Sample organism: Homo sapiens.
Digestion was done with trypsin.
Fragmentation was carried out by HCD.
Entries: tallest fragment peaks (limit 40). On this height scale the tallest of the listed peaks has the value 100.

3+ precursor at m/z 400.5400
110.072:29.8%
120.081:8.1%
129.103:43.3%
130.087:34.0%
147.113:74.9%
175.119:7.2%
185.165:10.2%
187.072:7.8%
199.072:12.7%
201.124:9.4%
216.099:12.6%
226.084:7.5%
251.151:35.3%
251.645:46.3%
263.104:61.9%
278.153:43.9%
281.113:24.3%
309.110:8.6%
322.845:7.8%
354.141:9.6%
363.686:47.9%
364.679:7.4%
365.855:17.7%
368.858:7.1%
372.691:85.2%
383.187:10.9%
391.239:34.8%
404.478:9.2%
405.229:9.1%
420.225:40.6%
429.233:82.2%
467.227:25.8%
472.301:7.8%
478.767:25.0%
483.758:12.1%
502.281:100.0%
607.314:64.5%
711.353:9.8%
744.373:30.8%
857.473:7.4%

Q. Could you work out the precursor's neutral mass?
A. The value is 1198.598 Da, the product of (m/z − 1.00728) and 3.

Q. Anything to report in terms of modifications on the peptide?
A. No, there is none to report.

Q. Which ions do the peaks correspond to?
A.
  372.69 y6^2+
  429.23 y7^2+
  147.11 y1
  607.31 y5
  363.69 y6-18^2+
  278.15 y2
  129.10 y1-18
  420.23 y7-18^2+
  251.15 internal LH
  391.24 y3
  130.09 y1-17
  744.37 y6
  110.07 imm. H
  467.23 internal LHTD
  478.77 y8^2+
  216.10 a2
  354.14 internal HTD
  226.08 b2-18

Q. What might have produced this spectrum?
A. NEVLHTDIMK
Certainty: high, 90%

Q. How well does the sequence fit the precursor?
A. With a calculated m/z of 400.5411, the error comes to -2.9 ppm.

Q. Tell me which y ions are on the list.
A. y1, y2, y3, y5, y6, y7 and y8.